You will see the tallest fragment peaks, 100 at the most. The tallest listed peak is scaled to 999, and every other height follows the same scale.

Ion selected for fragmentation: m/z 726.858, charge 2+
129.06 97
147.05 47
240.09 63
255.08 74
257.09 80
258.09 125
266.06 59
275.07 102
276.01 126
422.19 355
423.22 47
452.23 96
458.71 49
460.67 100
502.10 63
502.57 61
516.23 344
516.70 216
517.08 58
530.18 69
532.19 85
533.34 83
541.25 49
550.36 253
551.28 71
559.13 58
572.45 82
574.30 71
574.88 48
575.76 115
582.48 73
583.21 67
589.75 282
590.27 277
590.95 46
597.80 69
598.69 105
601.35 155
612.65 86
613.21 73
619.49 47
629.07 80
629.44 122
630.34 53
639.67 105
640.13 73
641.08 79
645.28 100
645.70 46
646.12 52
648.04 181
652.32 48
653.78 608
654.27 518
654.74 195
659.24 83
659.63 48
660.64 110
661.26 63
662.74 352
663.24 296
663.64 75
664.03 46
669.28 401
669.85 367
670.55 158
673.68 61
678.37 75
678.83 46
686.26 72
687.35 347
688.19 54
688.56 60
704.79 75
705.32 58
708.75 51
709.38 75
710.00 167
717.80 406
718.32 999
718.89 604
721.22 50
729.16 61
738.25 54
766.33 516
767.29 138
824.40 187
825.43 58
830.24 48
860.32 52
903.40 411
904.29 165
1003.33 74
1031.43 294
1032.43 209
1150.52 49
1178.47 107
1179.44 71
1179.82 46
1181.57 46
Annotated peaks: 129.06 = y1-H2O, 147.05 = y1, 255.08 = b2-NH3, 257.09 = y2-H2O, 258.09 = y2-NH3, 275.07 = y2, 422.19 = y3, 423.22 = y3 isotope, 452.23 = b8++, 516.23 = b9++, 530.18 = b5, 532.19 = y4-H2O, 550.36 = y4, 551.28 = y4 isotope, 589.75 = b10++, 653.78 = b11++, 669.28 = y5-H2O or y11++, 687.35 = y5, 688.19 = y5 isotope, 718.32 = parent-H2O++, 766.33 = b7, 767.29 = b7 isotope, 824.40 = y6, 825.43 = y6 isotope, 903.40 = b8, 904.29 = b8 isotope, 1031.43 = b9, 1032.43 = b9 isotope, 1150.52 = a10, 1178.47 = b10, 1179.44 = b10 isotope, 1181.57 = y10
Suggested sequence: DRSGNVHHQFQK, probability 0.99
Molecular formula: C61H93N23O19
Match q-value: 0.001
Neutral mass: 1451.701 Da
Peptide ends: one end was not made by the enzyme

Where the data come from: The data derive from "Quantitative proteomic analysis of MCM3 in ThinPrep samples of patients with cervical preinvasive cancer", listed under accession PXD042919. The sample is from Homo sapiens. Recorded for this sample: material: cervical cytology cells (ThinPrep liquid-based sample); method: Orbitrap Fusion, DDA. Digested with trypsin. Fragment tolerance: 0.5 m/z.